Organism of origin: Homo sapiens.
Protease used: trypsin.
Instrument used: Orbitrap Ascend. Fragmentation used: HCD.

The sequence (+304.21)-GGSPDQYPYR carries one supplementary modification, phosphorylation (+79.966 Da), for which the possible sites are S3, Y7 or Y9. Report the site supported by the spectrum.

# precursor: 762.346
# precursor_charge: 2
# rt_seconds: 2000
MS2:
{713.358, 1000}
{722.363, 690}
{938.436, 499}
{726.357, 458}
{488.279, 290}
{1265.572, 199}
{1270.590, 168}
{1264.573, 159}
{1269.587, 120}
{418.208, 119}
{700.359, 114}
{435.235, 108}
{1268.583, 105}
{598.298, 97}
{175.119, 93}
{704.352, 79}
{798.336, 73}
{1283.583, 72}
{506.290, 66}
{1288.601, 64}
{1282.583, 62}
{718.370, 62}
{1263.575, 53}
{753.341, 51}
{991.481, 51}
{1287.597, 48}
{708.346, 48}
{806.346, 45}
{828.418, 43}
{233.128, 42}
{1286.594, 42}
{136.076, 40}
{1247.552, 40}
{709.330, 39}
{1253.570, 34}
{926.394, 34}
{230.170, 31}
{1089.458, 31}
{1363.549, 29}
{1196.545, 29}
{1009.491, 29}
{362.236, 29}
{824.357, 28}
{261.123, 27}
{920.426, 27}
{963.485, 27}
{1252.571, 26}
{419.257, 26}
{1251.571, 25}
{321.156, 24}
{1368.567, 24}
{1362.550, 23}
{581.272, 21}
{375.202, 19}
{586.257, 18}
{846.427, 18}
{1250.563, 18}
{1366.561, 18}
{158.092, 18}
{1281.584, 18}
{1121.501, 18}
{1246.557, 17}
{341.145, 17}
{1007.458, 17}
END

(+304.21)-GGS(+79.97)PDQYPYR, with S3 as the site. Judged by y4 at 598.298, y5 at 726.357 and y7 at 938.436, the fit is to S3 and not to Y7. The fragment evidence, y3 at 435.235, y5 at 726.357 and y7 at 938.436, agrees with S3 but not with Y9.

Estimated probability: 0.99
Fragment assignments: 136.08 -> Y immonium, 158.09 -> y1-NH3, 175.12 -> y1, 233.13 -> internal YP-CO, 261.12 -> internal YP, 321.16 -> y2-NH3, 341.15 -> internal PDQ, 362.24 -> b1, 418.21 -> y3-NH3, 419.26 -> b2, 435.24 -> y3, 488.28 -> b3-H3PO4, 581.27 -> y4-NH3, 586.26 -> b3, 598.30 -> y4, 700.36 -> b5-H3PO4, 709.33 -> y5-NH3, 713.36 -> parent-H3PO4++, 726.36 -> y5, 753.34 -> parent-H2O++, 798.34 -> b5, 824.36 -> y6-NH3, 828.42 -> b6-H3PO4, 920.43 -> y7-H2O, 926.39 -> b6, 938.44 -> y7, 991.48 -> b7-H3PO4, 1007.46 -> y8-H3PO4, 1089.46 -> b7